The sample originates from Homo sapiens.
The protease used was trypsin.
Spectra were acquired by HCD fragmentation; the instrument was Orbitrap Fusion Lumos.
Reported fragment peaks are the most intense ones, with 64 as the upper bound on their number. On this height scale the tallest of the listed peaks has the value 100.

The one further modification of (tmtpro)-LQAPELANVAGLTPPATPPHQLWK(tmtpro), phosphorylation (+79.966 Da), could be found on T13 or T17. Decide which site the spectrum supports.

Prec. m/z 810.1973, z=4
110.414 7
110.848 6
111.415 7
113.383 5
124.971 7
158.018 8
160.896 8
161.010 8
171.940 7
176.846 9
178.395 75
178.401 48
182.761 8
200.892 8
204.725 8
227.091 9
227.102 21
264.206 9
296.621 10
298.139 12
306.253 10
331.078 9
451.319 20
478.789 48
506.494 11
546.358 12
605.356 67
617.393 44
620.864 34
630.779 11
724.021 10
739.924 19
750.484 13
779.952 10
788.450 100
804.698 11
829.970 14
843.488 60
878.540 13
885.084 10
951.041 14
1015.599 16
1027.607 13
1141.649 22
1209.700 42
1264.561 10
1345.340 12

T13 is the site: (tmtpro)-LQAPELANVAGLT(ph)PPATPPHQLWK(tmtpro). T13, not T17, is consistent with y_10²⁺ at 739.924 and y_11²⁺ at 788.450.

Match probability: 99%
Interpreted peaks: internal-PE = 227.10 | internal-APE = 298.14 | y_1 = 451.32 | b_2 = 546.36 | y_7²⁺ = 605.36 | b_3 = 617.39 | y_10²⁺ = 739.92 | y_3 = 750.48 | y_11²⁺ = 788.45 | y_12-H3PO4²⁺ = 829.97 | b_5 = 843.49 | y_4 = 878.54 | y_5 = 1015.60 | b_7 = 1027.61 | b_8 = 1141.65 | y_7 = 1209.70